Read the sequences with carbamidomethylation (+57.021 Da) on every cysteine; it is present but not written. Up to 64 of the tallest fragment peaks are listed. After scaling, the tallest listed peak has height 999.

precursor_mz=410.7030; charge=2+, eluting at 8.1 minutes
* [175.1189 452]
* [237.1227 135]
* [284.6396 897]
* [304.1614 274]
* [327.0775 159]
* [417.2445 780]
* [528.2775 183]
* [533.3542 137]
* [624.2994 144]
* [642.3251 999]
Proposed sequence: MSGQLER
Conf.: high
Precursor error: +0.7 ppm
Bond coverage: 3 of 6
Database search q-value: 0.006
Observed mass: 819.391 Da
Annotation:
* [175.1189 452] y1
* [237.1227 135] ?
* [284.6396 897] ?
* [304.1614 274] y2
* [327.0775 159] ?
* [417.2445 780] y3
* [528.2775 183] y4-NH3
* [533.3542 137] ?
* [624.2994 144] ?
* [642.3251 999] ?

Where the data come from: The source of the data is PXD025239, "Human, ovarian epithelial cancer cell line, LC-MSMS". The sample was taken from Homo sapiens. Recorded for this sample: strain: HeyA8; material: cells; genotype: ECM1 shRNA + HA-ECM1a wild type overexpression; extract: anti-HA co-IP, membrane fraction. Peptides were generated by digestion with trypsin. The fragmentation method was HCD, and the measurements were made on Q Exactive.